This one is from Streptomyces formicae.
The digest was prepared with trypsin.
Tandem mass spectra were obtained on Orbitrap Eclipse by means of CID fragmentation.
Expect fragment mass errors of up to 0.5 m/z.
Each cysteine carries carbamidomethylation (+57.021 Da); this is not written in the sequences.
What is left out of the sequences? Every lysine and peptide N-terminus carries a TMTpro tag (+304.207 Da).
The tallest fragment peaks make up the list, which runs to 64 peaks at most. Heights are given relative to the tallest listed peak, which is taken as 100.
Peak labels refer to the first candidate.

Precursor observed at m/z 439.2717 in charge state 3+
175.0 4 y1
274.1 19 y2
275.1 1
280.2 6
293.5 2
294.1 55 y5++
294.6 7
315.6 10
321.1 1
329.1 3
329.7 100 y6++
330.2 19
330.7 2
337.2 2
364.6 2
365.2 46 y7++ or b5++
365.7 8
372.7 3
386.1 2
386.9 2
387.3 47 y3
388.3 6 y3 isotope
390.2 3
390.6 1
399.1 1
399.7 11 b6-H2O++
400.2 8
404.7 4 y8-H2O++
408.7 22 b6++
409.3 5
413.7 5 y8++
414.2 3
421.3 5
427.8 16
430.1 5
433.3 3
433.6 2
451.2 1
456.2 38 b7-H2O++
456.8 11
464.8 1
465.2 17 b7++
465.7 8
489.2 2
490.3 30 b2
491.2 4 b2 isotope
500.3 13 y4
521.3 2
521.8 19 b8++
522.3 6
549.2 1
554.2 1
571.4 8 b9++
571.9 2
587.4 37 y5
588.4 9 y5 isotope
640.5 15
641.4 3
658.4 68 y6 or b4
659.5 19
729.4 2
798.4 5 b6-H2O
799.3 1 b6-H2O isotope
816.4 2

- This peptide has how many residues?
  Peptide length = 10 residues.

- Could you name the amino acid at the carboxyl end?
  That is arginine (R).

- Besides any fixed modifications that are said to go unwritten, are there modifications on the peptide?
  No, nothing to report.

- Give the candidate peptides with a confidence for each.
  ANPAASLLVR (confidence 99%)

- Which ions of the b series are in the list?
  b2, b6, b7, b8 and b9.

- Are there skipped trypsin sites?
  It has none.

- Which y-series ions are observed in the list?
  y1, y2, y3, y4, y5, y6 and y8.